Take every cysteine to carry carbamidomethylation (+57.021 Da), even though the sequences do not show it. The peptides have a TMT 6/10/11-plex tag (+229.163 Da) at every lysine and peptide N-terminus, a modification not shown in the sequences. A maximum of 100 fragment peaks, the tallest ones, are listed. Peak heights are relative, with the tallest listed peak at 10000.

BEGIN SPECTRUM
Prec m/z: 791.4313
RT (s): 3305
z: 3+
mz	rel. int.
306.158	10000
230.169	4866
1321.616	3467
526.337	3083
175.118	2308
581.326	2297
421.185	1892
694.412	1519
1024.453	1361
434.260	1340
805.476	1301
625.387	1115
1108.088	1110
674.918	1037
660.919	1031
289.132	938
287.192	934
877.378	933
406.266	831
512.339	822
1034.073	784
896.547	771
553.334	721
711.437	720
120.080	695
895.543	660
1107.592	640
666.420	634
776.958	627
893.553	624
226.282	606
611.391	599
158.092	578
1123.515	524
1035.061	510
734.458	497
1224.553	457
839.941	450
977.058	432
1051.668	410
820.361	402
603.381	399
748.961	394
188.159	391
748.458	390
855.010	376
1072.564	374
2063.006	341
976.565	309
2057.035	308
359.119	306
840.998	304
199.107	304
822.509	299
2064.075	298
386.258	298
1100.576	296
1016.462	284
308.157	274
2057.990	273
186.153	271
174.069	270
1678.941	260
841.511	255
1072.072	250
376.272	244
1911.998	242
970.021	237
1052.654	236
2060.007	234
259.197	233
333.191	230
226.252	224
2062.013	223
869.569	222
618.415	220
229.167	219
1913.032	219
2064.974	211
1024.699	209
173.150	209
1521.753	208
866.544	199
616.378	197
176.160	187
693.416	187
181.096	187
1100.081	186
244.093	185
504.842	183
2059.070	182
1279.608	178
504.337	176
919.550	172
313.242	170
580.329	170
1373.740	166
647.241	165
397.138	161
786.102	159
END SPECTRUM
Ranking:
* GFFIKPTVFGGVQDDMR, 0.99
Modified residues: only the fixed ones
Elemental formula: C104[13C]8H172N24[15N]2O28S
Monoisotopic mass: 2371.2764 Da
Precursor mass error: -1.8 ppm
Matched intensity: 72%
Backbone bonds with an ion: 15 of 16
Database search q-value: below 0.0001
Protein match: Aldehyde dehydrogenase X, mitochondrial (ALDH1B1, P30837)
Protein positions: 395-411
Measured neutral mass: 2371.272 Da
Residues whose order the peaks leave open: Q13-D14
Identified fragments: y1 +R 175.118, y2 +M 306.158, y3 +D 421.185, y7 820.361, y8 +G 877.378, y9 +F 1024.453, y10 +V 1123.515, y11 +T 1224.553, y12 +P 1321.616, y13^2+ +K 839.941, y15^2+ +FI 970.021, b1 +G 287.192, b2 +F 434.260, b3 +F 581.326, b4 +I 694.412, b5 +K 1051.668, b5^2+ 526.337, b7^2+ +PT 625.387, b8^2+ +V 674.918, b9^2+ +F 748.458, b10^2+ +G 776.958, b11^2+ +G 805.476, b12^2+ +V 855.010, b14^2+ +QD 976.565, b15^2+ +D 1034.073, y1-NH3 158.092, y2-NH3 289.132, y5-NH3 647.241, b7-H2O^2+ 616.378, a1 259.197, a2 406.266, a3 553.334, a4 666.420, int(PT-H2O) 181.096, int(PT) 199.107, int(QD) 244.093, int(QDD) 359.119, int(FIK) 618.415, F immonium 120.080, whole tag 230.169, b9^2+ isotope 748.961, b14^2+ isotope 977.058

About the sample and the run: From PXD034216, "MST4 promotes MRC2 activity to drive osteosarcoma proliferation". The sample material stems from Homo sapiens. Recorded for this sample: strain: SaOS-2; material: osteosarcoma cells; tmt mix: MST4 overexpression and empty vector control, three replicates each. Digestion of the proteins employed trypsin. Fragment spectra were generated by HCD and measured on Orbitrap Fusion.